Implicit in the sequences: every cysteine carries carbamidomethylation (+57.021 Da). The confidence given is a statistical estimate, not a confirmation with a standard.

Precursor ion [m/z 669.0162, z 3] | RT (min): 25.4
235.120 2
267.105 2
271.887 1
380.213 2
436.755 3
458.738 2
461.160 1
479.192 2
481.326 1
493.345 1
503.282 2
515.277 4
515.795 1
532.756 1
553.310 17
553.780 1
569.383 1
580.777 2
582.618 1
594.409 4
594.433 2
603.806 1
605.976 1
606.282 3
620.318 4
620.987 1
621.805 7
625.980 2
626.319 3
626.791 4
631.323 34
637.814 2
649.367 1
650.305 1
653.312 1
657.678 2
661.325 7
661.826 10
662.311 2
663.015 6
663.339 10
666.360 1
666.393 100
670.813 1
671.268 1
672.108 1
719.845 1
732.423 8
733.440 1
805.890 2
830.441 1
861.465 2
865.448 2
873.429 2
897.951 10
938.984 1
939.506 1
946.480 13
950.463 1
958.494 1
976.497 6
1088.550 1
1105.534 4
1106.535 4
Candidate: IPAIRDPHEDETKLNEK, very high
Modified residues: none
Chemical formula: C86H141N25O30
Calculated mass: 2004.0276 Da
Matched intensity: 77%
Bonds covered: 11 of 16
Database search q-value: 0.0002
Stretches of unproven order: A3-I4, R5-D6, T12-K13, L14-N15, E16-K17
Peaks accounted for: 235.12 [internal PH] | 503.28 [y4] | 515.28 [b9(2+)] | 553.31 [internal PAIRD] | 621.81 [y10(2+)] | 631.32 [y16(3+)] | 649.37 [b6-NH3] | 661.33 [y11-H2O(2+)] | 661.83 [y11-H2O(2+) M+1] | 663.02 [precursor-H2O(3+)] | 663.34 [precursor-NH3(3+)] | 666.39 [b6] | 732.42 [y6] | 805.89 [y13(2+)] | 861.47 [y7] | 865.45 [b15(2+)] | 897.95 [y15(2+)] | 946.48 [y16(2+)] | 976.50 [y8] | 1105.53 [y9] | 1106.54 [y9 M+1]

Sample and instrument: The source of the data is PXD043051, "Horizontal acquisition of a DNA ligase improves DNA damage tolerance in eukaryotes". The sample was prepared from Adineta vaga. Recorded for this sample: material: whole animal soluble protein extract. Proteolytic enzyme: trypsin. Mass spectrometer: timsTOF Pro.